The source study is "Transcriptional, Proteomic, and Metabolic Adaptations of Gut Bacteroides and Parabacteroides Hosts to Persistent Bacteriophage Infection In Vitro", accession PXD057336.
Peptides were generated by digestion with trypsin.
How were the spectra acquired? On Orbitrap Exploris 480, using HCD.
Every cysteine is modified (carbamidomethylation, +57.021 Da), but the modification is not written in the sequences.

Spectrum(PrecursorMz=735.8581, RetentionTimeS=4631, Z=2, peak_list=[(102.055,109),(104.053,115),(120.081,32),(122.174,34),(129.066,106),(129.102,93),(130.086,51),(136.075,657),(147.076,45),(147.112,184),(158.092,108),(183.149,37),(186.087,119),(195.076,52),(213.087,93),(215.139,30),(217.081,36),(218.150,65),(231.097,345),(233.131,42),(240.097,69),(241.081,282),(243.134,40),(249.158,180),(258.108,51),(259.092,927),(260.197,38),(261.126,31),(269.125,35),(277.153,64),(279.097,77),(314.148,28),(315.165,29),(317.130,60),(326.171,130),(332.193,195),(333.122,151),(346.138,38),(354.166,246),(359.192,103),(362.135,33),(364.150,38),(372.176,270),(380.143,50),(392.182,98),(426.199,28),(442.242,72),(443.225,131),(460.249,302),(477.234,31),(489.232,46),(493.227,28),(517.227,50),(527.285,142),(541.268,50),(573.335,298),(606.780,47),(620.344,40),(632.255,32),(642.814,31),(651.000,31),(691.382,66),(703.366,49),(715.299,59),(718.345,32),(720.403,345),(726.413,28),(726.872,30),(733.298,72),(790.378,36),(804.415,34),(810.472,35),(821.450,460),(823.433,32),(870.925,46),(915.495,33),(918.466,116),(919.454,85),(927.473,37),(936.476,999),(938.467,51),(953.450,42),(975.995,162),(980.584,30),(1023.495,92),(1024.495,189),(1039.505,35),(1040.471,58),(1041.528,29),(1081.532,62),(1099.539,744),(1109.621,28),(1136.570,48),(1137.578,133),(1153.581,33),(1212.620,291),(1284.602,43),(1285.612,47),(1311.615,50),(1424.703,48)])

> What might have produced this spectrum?
EELYDTFIQNAK
Match confidence: 99%

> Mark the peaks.
y(1) at 147.112 | y(2) at 218.150 | y(3) at 332.193 | y(4) at 460.249 | y(5) at 573.335 | y(6) at 720.403 | y(7) at 821.450 | y(8) at 936.476 | y(9) at 1099.539 | y(10) at 1212.620 | b(2) at 259.092 | b(3) at 372.176 | y(1)-H2O at 129.102 | y(1)-NH3 at 130.086 | y(3)-NH3 at 315.165 | y(4)-H2O at 442.242 | y(4)-NH3 at 443.225 | y(8)-H2O at 918.466 | y(8)-NH3 at 919.454 | y(9)-H2O at 1081.532 | y(9)-H2O^2 at 541.268 | b(2)-H2O at 241.081 | b(3)-H2O at 354.166 | b(4)-H2O at 517.227 | b(5)-H2O at 632.255 | b(6)-H2O at 733.298 | a(1) at 102.055 | a(2) at 231.097 | int. EL-CO at 215.139 | int. DT at 217.081 | int. EL at 243.134 | int. LY-CO at 249.158 | int. LY at 277.153 | int. YD at 279.097 | int. QNA at 314.148 | int. DTF-H2O at 346.138 | int. YDT-H2O at 362.135 | int. DTF at 364.150 | int. YDT at 380.143 | int. LYD at 392.182 | int. DTFI at 477.234 | int. LYDT at 493.227 | Imm-F at 120.081 | Imm-Y at 136.075
Apparently also in the isolation window: NAM(+15.99)LSNMACSLIK (2+), giving b(2) at 186.087 | y(2) at 260.197 | b(3) at 333.122 | y(5) at 620.344 | y(6) at 691.382 | y(9) at 1023.495